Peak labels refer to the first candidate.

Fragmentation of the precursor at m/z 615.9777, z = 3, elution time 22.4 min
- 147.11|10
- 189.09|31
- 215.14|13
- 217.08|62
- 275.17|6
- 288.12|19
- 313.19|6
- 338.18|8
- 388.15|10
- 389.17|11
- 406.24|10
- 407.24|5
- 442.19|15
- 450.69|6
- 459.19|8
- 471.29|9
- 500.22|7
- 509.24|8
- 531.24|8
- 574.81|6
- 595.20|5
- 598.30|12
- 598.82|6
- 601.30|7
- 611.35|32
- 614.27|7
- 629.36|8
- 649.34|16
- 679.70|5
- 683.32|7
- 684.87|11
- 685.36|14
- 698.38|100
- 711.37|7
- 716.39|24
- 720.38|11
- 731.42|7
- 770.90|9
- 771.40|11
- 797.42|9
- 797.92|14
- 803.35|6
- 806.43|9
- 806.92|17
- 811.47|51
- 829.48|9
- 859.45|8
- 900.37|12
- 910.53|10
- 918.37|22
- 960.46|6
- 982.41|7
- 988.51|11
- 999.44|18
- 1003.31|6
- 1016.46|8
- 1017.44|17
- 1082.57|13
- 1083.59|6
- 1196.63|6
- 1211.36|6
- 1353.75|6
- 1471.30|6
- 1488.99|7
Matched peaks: y(1) +K = 147.11; y(2) +Q = 275.17; y(4) +PV = 471.29; y(6) +GT = 629.36; y(7) +S = 716.39; y(8) +I = 829.48; b(2) +SE = 217.08; b(3) +A = 288.12; b(4) +T = 389.17; b(6) +AA = 531.24; b(9) +TNG = 803.35; b(10) +D = 918.37; b(11) +V = 1017.44; y(6)-H2O = 611.35; y(7)-H2O = 698.38; y(8)-H2O = 811.47; y(8)-H2O^2+ = 406.24; y(9)-H2O = 910.53; y(11)-H2O = 1082.57; y(12)-H2O = 1196.63; y(12)-H2O^2+ = 598.82; y(13)-H2O^2+ = 649.34; y(14)-H2O^2+ = 684.87; y(14)-NH3^2+ = 685.36; y(15)-H2O^2+ = 720.38; y(16)-H2O^2+ = 770.90; y(16)-NH3^2+ = 771.40; y(17)-H2O^2+ = 806.43; y(17)-NH3^2+ = 806.92; b(5)-H2O = 442.19; b(7)-H2O = 614.27; b(10)-H2O = 900.37; b(11)-H2O = 999.44; a(2) = 189.09; int. TNGD = 388.15
Leading candidate: SEATAATNGDVISGTPVQK [99%]
Mass error: -0.2 ppm
Share of listed intensity explained: 74%
Bonds covered: 12 of 18
Measured neutral mass: 1844.911 Da
Residues the ladder does not order: S1-E2, T7-G9, G14-T15, P16-V17

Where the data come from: Sample details: run type: standard. Which fragmentation method? HCD. Sample: chemically synthesised peptides.